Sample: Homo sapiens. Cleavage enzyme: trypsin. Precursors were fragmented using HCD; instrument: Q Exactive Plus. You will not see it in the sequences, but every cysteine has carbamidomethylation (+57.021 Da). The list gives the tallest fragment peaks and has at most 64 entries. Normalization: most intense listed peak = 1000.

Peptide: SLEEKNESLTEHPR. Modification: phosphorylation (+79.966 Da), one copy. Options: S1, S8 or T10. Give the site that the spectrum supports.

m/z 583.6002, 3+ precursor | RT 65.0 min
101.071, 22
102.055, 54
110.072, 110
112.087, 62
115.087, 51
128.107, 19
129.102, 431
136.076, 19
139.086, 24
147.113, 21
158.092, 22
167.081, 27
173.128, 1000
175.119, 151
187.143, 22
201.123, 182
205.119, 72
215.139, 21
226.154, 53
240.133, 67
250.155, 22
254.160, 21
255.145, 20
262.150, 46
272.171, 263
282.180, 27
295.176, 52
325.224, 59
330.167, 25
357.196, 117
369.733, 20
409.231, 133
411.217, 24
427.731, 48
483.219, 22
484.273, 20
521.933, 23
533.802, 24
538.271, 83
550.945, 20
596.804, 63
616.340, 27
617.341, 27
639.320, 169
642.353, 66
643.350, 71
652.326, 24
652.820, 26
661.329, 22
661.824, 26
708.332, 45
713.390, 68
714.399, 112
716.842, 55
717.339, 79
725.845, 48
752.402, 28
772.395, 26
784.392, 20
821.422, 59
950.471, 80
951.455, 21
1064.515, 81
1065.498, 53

Supporting ion data: y5 at 639.320 and y6 at 752.402. Fit: S8, not T10. Checked against b2 at 201.123 and b3 at 330.167: S8 fits, no fit for S1. The site is S8, and the peptide is written SLEEKNES(ph)LTEHPR.

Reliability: confident, 99%
Assignments: 102.055 is E immonium; 110.072 is H immonium; 112.087 is R-NH3 immonium; 158.092 is y1-NH3; 173.128 is a2; 175.119 is y1; 187.143 is internal LT-CO; 201.123 is b2; 205.119 is y3²⁺; 215.139 is internal LT; 254.160 is y2-H2O; 255.145 is y2-NH3; 272.171 is y2; 330.167 is b3; 409.231 is y3; 411.217 is y7-H3PO4²⁺; 538.271 is y4; 550.945 is p-H3PO4³⁺; 596.804 is y10-H3PO4²⁺; 639.320 is y5; 661.329 is y11-H3PO4²⁺; 661.824 is y11-H3PO4²⁺+i; 725.845 is y12-H3PO4²⁺; 752.402 is y6; 821.422 is y7-H3PO4; 950.471 is y8-H3PO4; 1064.515 is y9-H3PO4